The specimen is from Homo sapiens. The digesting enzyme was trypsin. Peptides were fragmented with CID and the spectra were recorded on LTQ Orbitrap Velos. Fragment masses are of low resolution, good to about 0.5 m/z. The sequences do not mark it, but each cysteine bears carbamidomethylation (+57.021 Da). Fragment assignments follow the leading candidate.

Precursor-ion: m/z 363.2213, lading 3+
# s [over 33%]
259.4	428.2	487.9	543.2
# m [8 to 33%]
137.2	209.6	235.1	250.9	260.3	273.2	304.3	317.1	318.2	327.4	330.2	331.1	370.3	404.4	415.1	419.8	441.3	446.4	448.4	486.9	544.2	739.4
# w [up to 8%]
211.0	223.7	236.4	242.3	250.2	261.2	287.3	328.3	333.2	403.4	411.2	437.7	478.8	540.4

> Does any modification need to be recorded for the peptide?
Modified: yes (a heavy SILAC label on K2 and a heavy SILAC label on K9).

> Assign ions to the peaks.
y1-H2O 137.2
b4^2 223.7
y2 242.3
b2 250.2
b5^2 273.2
b6^2 or b3-H2O 331.1
y6^2 370.3
y7^2 419.8
y3 428.2
b4 446.4
y8-H2O^2 478.8
y8^2 487.9
y4 543.2
y4 M+1 544.2
y6 739.4

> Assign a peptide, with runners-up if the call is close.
{"IK(+8.01)VPVDWSK(+8.01)": 0.99}

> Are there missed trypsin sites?
Zero.

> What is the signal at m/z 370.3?
The ion y6^2 gives the peak at m/z 370.3; it corresponds to the last 6 residues (PVDWSK), charge 2+.

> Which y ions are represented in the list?
y2, y3, y4, y6, y7 and y8.